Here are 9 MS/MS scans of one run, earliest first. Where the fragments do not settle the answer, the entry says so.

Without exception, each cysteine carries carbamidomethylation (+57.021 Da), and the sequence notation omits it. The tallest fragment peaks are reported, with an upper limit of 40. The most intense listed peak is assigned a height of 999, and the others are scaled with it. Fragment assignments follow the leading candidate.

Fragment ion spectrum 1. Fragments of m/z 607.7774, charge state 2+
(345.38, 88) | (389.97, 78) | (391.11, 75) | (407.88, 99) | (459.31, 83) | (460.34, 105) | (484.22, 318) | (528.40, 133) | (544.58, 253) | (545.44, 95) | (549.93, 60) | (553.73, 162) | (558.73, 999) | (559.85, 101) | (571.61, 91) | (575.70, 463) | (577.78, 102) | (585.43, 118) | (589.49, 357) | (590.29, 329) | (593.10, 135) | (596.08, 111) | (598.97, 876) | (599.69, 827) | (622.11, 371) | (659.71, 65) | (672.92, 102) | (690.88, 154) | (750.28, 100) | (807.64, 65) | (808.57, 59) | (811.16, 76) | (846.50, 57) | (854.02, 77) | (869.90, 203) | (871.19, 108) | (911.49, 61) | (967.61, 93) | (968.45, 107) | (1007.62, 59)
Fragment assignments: 622.11 -> y5, 750.28 -> y6, 484.22 -> y8²⁺, 407.88 -> b3, 593.10 -> b5, 389.97 -> b3-H2O, 598.97 -> parent-H2O²⁺, 599.69 -> parent-NH3²⁺
Candidates:
- CSCGKYNGIR - 0.99

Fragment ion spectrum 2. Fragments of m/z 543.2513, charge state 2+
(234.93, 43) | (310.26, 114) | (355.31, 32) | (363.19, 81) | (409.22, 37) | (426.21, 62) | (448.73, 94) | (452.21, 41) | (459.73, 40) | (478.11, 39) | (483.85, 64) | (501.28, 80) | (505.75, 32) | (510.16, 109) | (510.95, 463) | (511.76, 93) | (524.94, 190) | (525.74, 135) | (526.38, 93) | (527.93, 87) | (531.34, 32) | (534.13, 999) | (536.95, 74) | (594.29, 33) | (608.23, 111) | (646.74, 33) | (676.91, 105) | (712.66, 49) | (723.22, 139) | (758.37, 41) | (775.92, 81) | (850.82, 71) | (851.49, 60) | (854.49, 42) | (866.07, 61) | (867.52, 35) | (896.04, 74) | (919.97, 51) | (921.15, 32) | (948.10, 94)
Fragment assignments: 310.26 -> y2, 409.22 -> y3, 608.23 -> y6, 723.22 -> y7, 851.49 -> y8, 426.21 -> y8²⁺, 234.93 -> b2, 363.19 -> b3, 478.11 -> b4, 676.91 -> b7, 758.37 -> b8-H2O, 534.13 -> parent-H2O²⁺
Candidates:
- M(ox)SQDAGAVYK - 0.99

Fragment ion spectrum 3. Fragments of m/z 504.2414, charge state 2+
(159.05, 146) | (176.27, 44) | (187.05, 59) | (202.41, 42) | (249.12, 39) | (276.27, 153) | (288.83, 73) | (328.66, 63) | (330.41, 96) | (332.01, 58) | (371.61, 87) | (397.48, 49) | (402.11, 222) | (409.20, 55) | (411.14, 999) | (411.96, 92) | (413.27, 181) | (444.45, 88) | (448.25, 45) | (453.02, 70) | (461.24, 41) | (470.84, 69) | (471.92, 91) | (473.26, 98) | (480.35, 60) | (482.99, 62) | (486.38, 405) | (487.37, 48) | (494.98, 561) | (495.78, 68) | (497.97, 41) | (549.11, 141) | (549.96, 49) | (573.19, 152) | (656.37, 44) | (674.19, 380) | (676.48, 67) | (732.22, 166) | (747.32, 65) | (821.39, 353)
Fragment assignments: 276.27 -> y2, 413.27 -> y3, 573.19 -> y4, 674.19 -> y5, 821.39 -> y6, 411.14 -> y6²⁺, 187.05 -> b2, 732.22 -> b6, 656.37 -> y5-H2O, 159.05 -> a2, 494.98 -> parent-H2O²⁺
Candidates:
- SVFTCHTR - 0.99

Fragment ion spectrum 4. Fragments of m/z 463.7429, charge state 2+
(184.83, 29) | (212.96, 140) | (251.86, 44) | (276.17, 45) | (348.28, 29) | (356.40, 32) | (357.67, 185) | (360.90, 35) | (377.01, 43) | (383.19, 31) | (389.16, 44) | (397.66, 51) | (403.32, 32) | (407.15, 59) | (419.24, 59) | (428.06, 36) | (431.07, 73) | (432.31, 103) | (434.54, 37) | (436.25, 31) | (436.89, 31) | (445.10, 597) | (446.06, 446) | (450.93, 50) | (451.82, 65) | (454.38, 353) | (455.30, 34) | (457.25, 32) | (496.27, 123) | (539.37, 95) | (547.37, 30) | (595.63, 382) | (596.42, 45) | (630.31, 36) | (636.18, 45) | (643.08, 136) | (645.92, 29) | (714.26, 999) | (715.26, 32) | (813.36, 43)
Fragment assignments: 276.17 -> y2, 496.27 -> y4, 643.08 -> y5, 714.26 -> y6, 357.67 -> y6²⁺, 813.36 -> y7, 407.15 -> y7²⁺, 212.96 -> b2, 431.07 -> b4, 454.38 -> parent-H2O²⁺, 715.26 -> y6 iso1
Candidates:
- LVAM(ox)GYTR - 0.99

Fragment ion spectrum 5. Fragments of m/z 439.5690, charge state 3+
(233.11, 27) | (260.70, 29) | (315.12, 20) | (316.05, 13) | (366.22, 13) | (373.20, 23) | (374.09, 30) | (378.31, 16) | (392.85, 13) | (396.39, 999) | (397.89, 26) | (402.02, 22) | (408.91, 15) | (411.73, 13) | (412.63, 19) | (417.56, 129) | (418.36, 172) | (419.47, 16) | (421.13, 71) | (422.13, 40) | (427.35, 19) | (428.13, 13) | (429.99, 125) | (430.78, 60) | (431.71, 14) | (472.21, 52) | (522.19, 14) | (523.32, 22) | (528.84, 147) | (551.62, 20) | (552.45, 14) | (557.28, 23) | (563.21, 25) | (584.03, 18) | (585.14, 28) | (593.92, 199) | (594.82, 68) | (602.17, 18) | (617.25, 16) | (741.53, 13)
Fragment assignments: 472.21 -> y9²⁺, 528.84 -> y10²⁺, 374.09 -> b3, 557.28 -> b10²⁺, 233.11 -> a2
Candidates:
- M(ox)IITTTAHVEGK - 0.90

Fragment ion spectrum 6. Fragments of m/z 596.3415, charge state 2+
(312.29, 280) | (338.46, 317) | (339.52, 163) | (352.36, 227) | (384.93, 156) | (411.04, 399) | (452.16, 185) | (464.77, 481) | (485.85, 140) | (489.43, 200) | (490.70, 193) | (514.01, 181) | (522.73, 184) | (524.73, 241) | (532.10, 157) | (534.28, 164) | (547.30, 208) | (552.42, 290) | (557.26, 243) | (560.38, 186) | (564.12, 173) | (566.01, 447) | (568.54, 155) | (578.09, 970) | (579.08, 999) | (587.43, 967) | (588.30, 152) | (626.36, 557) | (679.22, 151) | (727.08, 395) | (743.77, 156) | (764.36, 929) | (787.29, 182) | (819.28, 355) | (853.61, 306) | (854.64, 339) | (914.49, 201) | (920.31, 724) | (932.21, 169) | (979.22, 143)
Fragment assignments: 464.77 -> y4, 566.01 -> y5, 679.22 -> y6, 979.22 -> y9, 626.36 -> b6, 727.08 -> b7, 522.73 -> b10²⁺, 587.43 -> parent-H2O²⁺
Candidates:
- VLKTALTLM(ox)GE - 0.95

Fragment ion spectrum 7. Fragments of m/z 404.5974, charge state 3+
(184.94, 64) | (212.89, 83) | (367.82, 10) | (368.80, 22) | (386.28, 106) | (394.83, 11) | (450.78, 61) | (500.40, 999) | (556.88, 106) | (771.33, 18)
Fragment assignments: 386.28 -> y7²⁺, 450.78 -> y8²⁺, 500.40 -> y9²⁺, 556.88 -> y10²⁺, 212.89 -> b2, 184.94 -> a2
Candidates:
- VIVEGINIVKK - 0.90

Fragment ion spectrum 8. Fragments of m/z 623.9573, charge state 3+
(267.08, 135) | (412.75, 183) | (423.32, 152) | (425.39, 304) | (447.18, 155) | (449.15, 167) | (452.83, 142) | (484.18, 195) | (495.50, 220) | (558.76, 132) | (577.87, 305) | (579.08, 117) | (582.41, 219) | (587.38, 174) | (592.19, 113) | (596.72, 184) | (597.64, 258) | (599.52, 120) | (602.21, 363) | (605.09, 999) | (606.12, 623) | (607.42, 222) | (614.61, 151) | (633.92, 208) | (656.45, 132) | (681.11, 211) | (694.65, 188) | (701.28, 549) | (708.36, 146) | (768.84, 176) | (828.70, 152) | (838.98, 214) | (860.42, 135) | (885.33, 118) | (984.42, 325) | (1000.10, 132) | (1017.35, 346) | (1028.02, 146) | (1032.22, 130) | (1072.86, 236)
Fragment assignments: 592.19 -> y6, 1017.35 -> y9, 614.61 -> y11²⁺, 828.70 -> y15²⁺, 885.33 -> y16²⁺
Candidates:
- TLGQENPIFMM(ox)SDSGAR - 0.60
- TLGQENPIFM(ox)MSDSGAR - 0.25

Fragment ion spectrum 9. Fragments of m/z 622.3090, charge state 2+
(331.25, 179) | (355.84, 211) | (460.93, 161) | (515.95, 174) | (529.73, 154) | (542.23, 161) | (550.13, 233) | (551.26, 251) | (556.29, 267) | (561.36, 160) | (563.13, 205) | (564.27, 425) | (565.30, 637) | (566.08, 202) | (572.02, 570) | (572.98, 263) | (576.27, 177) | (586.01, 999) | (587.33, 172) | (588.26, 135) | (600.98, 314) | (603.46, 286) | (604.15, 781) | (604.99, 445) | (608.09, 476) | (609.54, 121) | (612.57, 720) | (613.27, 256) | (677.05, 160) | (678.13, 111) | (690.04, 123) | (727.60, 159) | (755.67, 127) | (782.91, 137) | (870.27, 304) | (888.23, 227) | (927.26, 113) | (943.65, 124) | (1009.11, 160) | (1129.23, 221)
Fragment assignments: 550.13 -> y5, 888.23 -> y8, 355.84 -> b3, 613.27 -> parent-H2O²⁺
Candidates:
- IELPIQEADES - 0.90

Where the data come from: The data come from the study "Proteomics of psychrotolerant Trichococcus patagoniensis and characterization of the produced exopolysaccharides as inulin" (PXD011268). Sample organism: Trichococcus patagoniensis. Experimental condition: strain: DSM 18806T; material: cells; treatment: growth at 30 °C; extract: French press lysate, in-gel tryptic digest; fraction: gel slice d. The protease used was trypsin. Mass spectrometer: LTQ Orbitrap. Fragmentation method: CID. Low-resolution MS/MS; allow 0.5 m/z on fragment masses.